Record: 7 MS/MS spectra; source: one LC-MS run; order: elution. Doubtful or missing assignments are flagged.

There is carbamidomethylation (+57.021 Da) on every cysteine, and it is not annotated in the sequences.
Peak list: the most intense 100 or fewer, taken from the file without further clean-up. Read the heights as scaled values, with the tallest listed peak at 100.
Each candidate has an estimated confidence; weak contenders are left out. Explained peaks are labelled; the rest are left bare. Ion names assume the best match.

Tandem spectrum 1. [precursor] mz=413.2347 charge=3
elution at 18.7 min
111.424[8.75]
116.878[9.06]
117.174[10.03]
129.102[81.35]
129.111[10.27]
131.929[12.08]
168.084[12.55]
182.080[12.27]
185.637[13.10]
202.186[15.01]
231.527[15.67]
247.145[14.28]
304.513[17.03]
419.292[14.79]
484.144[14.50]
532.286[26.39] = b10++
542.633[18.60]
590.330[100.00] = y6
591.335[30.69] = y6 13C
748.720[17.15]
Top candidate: KYDLKGSTVAR
Estimated confidence: 60%

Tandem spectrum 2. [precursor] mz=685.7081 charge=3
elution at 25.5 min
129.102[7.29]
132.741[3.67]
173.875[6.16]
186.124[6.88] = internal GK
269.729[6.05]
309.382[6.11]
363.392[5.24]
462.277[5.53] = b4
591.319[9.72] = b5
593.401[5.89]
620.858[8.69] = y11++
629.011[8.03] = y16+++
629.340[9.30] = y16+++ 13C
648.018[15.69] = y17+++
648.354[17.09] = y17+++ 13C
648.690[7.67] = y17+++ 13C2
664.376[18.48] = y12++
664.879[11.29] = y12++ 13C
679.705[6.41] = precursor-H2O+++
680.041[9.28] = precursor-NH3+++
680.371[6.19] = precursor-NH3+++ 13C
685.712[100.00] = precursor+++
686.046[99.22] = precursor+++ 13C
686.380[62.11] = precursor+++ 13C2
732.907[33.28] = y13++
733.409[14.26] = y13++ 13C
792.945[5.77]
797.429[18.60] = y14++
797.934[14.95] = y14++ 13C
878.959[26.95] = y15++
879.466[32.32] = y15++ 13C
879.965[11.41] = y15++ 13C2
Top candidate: LGKYEHSISVRPQQLSGR
Estimated confidence: 90%
Chemical formula: C89H147N29O27
Theoretical neutral mass: 2054.1021 Da
Mass error: +0.2 ppm
Explained intensity: 92%
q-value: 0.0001
Order taken from the database: I8-R18

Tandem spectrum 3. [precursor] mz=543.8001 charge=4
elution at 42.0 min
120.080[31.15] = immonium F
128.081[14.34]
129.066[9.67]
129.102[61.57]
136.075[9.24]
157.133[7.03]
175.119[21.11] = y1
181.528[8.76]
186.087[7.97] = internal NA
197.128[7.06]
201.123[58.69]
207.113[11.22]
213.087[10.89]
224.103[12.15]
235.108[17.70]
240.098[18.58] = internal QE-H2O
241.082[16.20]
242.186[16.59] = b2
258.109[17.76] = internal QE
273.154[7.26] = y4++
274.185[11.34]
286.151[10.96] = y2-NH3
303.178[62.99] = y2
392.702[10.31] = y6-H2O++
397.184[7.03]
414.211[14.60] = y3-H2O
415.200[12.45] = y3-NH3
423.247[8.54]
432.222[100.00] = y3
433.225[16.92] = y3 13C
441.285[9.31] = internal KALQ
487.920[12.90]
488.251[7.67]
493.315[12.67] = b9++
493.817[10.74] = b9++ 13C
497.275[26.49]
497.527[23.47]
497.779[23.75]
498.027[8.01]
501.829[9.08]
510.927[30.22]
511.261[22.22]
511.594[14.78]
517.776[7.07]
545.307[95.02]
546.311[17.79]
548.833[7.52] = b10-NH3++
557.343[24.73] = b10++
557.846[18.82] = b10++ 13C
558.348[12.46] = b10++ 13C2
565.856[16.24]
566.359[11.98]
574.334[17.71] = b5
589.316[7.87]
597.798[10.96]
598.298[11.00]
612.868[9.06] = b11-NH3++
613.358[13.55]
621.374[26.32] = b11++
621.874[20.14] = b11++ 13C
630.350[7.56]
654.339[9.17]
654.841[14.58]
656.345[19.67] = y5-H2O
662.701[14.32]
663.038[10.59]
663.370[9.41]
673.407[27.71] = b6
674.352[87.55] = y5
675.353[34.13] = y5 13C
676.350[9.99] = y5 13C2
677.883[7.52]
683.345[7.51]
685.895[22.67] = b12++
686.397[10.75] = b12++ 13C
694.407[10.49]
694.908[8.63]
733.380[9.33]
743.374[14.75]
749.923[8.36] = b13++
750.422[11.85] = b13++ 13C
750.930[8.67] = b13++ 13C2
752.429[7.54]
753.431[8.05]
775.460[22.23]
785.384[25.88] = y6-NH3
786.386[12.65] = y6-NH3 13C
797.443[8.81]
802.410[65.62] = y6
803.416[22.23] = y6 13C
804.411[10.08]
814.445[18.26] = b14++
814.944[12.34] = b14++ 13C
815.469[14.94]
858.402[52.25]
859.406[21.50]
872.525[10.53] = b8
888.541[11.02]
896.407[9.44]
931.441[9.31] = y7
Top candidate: LKNAFVKALQQEQEIEQR
Estimated confidence: 99%
Chemical formula: C95H158N28O30
Theoretical neutral mass: 2171.1699 Da
Mass error: +0.7 ppm
Explained intensity: 50%
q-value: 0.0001
Order taken from the database: L1-K2, N3-F5, K7-A8

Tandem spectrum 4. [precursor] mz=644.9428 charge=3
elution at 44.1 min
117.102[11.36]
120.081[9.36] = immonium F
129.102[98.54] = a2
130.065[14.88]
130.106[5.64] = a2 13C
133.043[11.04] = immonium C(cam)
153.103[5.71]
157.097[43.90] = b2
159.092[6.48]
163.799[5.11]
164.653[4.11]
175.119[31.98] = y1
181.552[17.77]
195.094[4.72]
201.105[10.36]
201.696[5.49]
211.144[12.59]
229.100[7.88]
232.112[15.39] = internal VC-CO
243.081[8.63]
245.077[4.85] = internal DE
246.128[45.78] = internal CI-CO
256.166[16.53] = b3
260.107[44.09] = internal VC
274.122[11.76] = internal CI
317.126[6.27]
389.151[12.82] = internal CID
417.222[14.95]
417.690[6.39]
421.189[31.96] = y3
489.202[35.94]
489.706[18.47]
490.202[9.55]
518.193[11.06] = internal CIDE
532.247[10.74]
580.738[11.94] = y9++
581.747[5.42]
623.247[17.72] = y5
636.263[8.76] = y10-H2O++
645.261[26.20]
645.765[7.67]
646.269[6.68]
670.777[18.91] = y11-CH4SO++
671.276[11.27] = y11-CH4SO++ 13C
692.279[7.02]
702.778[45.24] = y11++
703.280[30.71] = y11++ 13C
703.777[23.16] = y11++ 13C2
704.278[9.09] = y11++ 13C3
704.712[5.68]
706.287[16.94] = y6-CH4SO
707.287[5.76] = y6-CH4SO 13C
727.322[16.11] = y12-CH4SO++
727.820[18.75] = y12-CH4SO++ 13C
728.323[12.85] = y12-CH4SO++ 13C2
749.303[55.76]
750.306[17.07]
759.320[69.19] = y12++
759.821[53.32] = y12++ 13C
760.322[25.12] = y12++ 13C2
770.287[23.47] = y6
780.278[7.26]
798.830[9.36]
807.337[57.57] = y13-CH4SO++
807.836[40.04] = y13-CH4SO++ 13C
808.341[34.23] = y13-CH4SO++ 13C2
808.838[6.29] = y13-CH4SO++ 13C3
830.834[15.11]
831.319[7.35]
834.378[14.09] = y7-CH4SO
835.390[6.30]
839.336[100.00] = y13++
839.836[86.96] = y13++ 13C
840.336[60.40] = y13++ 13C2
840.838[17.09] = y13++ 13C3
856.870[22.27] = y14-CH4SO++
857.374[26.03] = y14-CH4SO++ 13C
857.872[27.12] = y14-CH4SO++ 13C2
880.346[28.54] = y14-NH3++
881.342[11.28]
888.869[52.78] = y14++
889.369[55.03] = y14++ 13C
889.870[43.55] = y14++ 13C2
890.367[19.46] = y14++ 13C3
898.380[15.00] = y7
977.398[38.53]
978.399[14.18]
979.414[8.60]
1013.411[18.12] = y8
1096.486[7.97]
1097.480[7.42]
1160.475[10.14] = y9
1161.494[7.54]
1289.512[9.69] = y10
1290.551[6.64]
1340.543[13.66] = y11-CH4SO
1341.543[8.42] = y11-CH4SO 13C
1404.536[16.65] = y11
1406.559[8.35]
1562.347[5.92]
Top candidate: GVVCIDEFDKM[+15.9949]SDMDR
Estimated confidence: 99%
Chemical formula: C78H125N21O30S3
Theoretical neutral mass: 1931.8063 Da
Mass error: +0.1 ppm
Explained intensity: 76%
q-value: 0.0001
Order taken from the database: G1-V2, S12-D13, M14-D15

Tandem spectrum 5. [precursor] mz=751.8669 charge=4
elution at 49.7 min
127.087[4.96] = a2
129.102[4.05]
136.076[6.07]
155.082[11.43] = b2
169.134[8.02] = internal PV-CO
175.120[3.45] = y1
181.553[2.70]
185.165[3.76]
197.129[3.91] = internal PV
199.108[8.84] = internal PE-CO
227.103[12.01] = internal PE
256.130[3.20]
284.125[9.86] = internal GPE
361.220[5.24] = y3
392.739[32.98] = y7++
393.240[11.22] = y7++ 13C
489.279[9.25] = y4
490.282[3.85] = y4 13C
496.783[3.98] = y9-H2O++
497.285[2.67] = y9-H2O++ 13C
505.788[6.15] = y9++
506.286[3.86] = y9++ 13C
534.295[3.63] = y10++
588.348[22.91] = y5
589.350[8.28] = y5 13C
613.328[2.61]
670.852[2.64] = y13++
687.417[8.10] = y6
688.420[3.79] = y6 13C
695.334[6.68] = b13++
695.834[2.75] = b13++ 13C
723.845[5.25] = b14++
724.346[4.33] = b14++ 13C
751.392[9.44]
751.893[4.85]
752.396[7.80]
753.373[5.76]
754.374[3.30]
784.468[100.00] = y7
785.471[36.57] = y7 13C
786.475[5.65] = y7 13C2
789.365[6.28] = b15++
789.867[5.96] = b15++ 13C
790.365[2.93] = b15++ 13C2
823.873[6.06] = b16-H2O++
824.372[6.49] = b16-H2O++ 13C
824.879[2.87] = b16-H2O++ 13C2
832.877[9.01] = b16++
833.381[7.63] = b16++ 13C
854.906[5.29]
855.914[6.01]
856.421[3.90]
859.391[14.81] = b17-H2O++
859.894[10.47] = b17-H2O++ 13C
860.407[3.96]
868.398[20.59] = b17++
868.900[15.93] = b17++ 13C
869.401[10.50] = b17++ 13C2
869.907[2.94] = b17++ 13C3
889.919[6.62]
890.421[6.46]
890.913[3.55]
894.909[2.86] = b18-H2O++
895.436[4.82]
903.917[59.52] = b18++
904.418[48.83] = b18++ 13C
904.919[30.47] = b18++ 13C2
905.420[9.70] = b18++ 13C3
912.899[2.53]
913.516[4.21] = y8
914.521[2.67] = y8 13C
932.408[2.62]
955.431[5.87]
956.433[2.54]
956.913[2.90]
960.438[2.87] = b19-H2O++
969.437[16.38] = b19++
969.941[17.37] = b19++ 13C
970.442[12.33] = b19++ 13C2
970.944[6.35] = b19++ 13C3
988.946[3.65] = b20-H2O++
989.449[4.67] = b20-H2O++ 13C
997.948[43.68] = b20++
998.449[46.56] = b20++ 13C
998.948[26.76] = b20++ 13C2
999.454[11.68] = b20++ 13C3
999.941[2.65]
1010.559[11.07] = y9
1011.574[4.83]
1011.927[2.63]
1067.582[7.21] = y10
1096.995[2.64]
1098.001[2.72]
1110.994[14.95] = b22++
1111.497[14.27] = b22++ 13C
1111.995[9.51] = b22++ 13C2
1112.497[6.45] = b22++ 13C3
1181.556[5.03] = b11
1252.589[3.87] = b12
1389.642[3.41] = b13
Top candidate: GPVPRMDGLEEAHGMSAAMGPEPVVQSVR
Estimated confidence: 99%
Chemical formula: C126H206N38O41S3
Theoretical neutral mass: 3003.4365 Da
Mass error: +0.7 ppm
Explained intensity: 88%
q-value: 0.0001
Order taken from the database: G1-P2, V3-E11, S27-V28

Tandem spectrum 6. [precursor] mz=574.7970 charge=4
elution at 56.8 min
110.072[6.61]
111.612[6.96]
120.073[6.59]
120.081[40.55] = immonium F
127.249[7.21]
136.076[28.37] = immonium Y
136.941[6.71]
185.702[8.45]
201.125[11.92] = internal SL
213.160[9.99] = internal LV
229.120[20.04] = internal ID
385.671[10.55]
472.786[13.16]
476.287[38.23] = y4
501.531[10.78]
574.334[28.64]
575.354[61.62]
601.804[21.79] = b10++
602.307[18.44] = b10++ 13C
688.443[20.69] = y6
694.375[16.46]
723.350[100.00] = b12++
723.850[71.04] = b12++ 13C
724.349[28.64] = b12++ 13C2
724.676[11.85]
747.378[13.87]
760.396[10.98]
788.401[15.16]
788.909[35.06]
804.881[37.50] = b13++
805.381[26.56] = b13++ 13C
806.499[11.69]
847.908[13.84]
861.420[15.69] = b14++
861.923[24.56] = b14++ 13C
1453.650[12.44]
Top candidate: NLRDRFGIDDQDYLVSLTR
Estimated confidence: 90%
Chemical formula: C99H158N30O33
Theoretical neutral mass: 2295.1608 Da
Mass error: -0.8 ppm
Explained intensity: 62%
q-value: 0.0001
Order taken from the database: N1-D10, Q11-D12, S16-R19

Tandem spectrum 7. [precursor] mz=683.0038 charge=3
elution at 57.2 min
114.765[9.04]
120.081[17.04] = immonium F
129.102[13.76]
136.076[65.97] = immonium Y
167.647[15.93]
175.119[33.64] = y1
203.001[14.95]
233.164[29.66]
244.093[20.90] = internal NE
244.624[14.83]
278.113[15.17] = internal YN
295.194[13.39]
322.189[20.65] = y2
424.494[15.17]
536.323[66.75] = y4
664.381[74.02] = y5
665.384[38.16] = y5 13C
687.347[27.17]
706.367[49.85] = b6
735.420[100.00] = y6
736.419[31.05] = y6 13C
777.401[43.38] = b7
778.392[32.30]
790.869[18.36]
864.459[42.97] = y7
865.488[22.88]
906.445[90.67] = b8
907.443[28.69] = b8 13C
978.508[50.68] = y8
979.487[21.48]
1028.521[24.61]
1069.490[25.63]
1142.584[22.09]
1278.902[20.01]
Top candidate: KFVEAMAEYNEAQTLFR
Estimated confidence: 99%
Chemical formula: C92H139N23O28S
Theoretical neutral mass: 2045.9881 Da
Mass error: +0.7 ppm
Explained intensity: 70%
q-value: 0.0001
Order taken from the database: K1-M6, T14-L15

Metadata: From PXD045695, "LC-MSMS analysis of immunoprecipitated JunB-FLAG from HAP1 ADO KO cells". Material from Homo sapiens was analysed. The study asks whether N-terminal cysteine proteins are acetylated by NatA or oxidised by the oxygen-sensing enzyme ADO. Here, FLAG-tagged JunB was immunoprecipitated from ADO knockout HAP1 cells treated with control siRNA or siRNA against NAA10 or NAA20, with two biological replicates each. The JunB N-terminal acetylation status was then determined by LC-MS/MS. Sample conditions: strain: HAP1; material: cells; genotype: ADO knockout, transfected with JUNB-FLAG plasmid; health: chronic myelogenous leukemia derived cell line; treatment: non-targeting control siRNA; dose: 25 nM siRNA; medium: IMDM; extract: JUNB-FLAG immunoprecipitation (Flag-Trap), Arg-C digest. The fragmentation method was HCD, and the measurements were made on Orbitrap Eclipse.